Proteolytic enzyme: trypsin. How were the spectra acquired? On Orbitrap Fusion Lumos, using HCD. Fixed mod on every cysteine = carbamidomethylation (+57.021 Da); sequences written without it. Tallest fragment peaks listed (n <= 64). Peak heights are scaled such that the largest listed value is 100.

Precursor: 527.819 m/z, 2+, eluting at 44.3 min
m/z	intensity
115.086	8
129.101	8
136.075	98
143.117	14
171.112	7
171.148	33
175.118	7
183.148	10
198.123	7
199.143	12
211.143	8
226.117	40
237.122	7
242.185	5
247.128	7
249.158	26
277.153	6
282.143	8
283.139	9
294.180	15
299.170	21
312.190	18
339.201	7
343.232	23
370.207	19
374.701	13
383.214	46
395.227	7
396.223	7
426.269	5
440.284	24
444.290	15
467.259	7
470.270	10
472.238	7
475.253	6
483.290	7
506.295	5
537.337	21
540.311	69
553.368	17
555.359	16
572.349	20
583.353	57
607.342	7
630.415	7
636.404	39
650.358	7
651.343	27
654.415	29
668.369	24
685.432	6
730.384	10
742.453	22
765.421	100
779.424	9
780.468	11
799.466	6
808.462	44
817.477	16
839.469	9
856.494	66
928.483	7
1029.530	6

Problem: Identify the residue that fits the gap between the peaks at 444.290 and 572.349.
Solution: It works out to 128.059, which fits glutamine (Q) (residue mass 128.059).

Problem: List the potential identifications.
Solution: VVNGLQGVLR
Assignment confidence: firm, 99%

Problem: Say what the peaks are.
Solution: 175.118 = y1 | 444.290 = y4 | 572.349 = y5 | 685.432 = y6 | 742.453 = y7 | 856.494 = y8 | 199.143 = b2 | 370.207 = b4 | 483.290 = b5 | 668.369 = b7 | 839.469 = y8-NH3 | 650.358 = b7-H2O | 651.343 = b7-NH3 | 171.148 = a2 | 299.170 = GLQ internal

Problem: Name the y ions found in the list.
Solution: y1, y4, y5, y6, y7 and y8.